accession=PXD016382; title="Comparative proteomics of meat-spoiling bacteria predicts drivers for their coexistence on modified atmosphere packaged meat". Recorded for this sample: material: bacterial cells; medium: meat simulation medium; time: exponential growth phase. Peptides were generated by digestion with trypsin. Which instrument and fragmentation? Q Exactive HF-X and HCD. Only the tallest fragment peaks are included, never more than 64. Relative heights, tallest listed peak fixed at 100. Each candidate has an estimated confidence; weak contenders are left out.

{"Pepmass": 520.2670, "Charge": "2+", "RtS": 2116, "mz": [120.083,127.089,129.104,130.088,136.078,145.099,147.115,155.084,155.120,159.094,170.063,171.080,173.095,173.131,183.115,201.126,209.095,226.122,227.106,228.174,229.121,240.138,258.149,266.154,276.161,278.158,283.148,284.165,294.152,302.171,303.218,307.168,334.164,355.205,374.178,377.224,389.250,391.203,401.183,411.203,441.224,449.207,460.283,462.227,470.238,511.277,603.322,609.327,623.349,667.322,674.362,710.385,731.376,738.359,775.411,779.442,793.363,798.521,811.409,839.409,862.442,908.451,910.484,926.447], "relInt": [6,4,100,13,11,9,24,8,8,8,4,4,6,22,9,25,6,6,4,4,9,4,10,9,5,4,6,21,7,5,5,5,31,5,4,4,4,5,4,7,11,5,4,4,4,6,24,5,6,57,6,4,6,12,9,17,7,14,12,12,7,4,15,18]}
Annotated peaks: y1 +K = 147.115; y2 +M[+15.9949] = 294.152; y3 +F = 441.224; y5 +PE = 667.322; y5^2 = 334.164; y6 +A = 738.359; y7 +T = 839.409; y8 +S = 926.447; b2 +LS = 201.126; y1-H2O = 129.104; y1-NH3 = 130.088; y3-CH4SO = 377.224; y5-CH4SO = 603.322; y6-CH4SO = 674.362; y7-CH4SO = 775.411; y7-H2O^2 = 411.203; y8-CH4SO = 862.442; b2-H2O = 183.115; b3-H2O = 284.165; b4-H2O = 355.205; a2 = 173.131; int. PEF = 374.178; imm. F = 120.083
Best match: LSTAPEFM[+15.9949]K
Confidence in the match: very strong, 99%
Modifications: oxidation on M8; Molecular formula: C46H74N10O15S; Mass error: +13.3 ppm; Backbone bonds with an ion: 7 of 8; Measured neutral mass: 1038.519 Da; Residues the ladder does not order: P5-E6
Probably co-isolated: KMGVYALEK/2 at m/z 519.79, with y2 = 276.161; y4 = 460.283; y5 = 623.349; y7 = 779.442; y8 = 910.484